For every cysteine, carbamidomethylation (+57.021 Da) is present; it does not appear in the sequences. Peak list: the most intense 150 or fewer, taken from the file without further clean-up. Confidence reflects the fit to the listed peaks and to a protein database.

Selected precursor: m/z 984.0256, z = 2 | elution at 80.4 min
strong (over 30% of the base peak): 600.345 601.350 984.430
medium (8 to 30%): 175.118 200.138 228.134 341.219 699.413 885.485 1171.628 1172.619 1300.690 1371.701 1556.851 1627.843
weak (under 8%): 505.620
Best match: NLLANAAQSQAWVPSIQR
Confidence in the match: 90%
Modifications: none; Calculated monoisotopic mass: 1966.0385 Da; Error: -0.9 ppm; Explained intensity: 63%; Bonds covered: 7 of 17; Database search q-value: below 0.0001; Precursor neutral mass: 1966.037 Da
What each peak is: {"175.118": "y1", "200.138": "a2", "228.134": "b2", "341.219": "b3", "600.345": "y5", "601.350": "y5 iso1", "699.413": "y6", "885.485": "y7", "1171.628": "y10"}

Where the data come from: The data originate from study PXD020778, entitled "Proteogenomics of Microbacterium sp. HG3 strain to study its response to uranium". The material is from Microbacterium sp. Sample conditions: strain: HG3. Protein digestion was performed with trypsin. The mass spectrometer used for acquisition was Q Exactive HF.